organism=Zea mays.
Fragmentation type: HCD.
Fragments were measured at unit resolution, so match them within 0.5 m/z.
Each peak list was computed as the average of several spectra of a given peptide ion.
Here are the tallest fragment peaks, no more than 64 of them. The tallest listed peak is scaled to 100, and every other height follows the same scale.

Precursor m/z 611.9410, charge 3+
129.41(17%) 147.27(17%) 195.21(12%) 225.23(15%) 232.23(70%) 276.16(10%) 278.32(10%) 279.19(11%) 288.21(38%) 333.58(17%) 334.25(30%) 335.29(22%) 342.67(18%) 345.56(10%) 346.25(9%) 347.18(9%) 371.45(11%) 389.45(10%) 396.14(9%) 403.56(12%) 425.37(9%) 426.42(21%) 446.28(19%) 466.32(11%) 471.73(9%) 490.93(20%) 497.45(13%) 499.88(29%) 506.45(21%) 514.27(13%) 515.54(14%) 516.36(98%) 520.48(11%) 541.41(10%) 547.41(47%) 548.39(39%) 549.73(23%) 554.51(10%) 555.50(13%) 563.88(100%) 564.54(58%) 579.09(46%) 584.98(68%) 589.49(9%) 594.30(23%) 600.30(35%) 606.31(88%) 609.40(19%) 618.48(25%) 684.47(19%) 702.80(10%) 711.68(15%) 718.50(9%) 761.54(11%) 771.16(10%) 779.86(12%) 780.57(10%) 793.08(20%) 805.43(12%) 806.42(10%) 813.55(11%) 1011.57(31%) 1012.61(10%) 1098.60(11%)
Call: QM(+15.99)HWHSPTEHTVDGR
Match probability: 99%
Alternative assignments: -
Modified residues: oxidation on M2; Elemental formula: C77H112N26O25S; Calculated monoisotopic mass: 1832.8013 Da; Cleavages seen: 10 of 14
Peak assignments: y2 (232.23), b2 (276.16), y4 (446.28), y9^2 (506.45), y5 (547.41), y10^2 (549.73), p-H2O^3 (606.31), y11^2 (618.48), y6 (684.47), y12^2 (711.68), y13^2 (779.86), b13-H2O^2 (793.08), b6-H2O (805.43), y7 (813.55), y9 (1011.57), y9 isotope (1012.61), y10 (1098.60)